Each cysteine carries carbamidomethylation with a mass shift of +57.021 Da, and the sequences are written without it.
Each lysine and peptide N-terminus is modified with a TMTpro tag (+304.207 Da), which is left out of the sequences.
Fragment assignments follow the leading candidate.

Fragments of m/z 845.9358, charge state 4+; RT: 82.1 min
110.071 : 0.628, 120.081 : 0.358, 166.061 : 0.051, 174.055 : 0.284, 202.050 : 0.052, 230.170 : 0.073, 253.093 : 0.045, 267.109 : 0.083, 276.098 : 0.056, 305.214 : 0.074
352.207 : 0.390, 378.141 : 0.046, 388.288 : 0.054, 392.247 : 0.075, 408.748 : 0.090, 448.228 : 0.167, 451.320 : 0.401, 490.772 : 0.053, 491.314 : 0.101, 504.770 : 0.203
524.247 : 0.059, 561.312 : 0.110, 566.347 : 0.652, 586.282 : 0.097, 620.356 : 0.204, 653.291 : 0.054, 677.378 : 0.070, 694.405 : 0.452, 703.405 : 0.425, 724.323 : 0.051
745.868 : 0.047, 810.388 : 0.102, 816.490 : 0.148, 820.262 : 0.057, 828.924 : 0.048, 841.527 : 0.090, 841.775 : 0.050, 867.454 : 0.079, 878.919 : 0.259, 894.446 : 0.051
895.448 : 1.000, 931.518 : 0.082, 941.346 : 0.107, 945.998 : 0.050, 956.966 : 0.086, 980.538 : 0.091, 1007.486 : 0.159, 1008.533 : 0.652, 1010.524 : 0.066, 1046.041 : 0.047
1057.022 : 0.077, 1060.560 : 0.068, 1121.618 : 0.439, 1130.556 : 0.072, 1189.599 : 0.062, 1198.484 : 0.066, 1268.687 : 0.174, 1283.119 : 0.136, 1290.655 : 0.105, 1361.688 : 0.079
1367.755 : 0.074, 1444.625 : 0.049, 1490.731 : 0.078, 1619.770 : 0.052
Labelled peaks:
  110.07 imm(H)
  120.08 imm(F)
  253.09 internal HD
  267.11 internal HE
  276.10 internal GW(+31.99)
  305.21 cleaved tag
  352.21 y3^2
  392.25 b1
  408.75 y4^2
  451.32 y1
  491.31 b2
  566.35 y2
  586.28 y12^3
  620.36 b3
  677.38 b4
  703.41 y3
  745.87 y10^2
  810.39 y11^2
  816.49 y4
  867.45 a5
  878.92 y12^2
  895.45 b5
  931.52 y5
  946.00 b14^2
  956.97 y14^2
  980.54 a6
  1007.49 y15^2
  1008.53 b6
  1010.52 b15^2
  1046.04 b16^2
  1057.02 y16^2
  1060.56 y6
  1121.62 b7
  1130.56 y17^2
  1189.60 y7
  1268.69 b8
  1283.12 b20^2
  1290.66 y8
  1361.69 y9
  1367.76 b9
  1490.73 y10
  1619.77 y11
Possible peptides:
1. SVEGW(+31.99)ILFVTGVHEEATEEDIHDK: high
Modified residues: dioxidation on W5
Molecular formula: C138[13C]14H232N32[15N]4O50
Bonds covered: 22 of 23
Protein match: RNA-binding protein 8A (RBM8A, Q9Y5S9)
Protein positions: 69-92
Neutral mass: 3379.714 Da

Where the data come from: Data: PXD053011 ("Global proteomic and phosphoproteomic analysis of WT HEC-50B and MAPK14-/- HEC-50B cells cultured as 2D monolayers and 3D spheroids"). Organism(s): Homo sapiens. Sample conditions: strain: HEC-50B; material: cells; time: 12 days culture; extract: phosphopeptides (Fe-NTA enrichment); mixed conditions: wild type and MAPK14 knockout, 2D monolayer and 3D spheroid; fraction: 4. Cleaved with trypsin. Spectra from Orbitrap Exploris 480, fragmentation method HCD.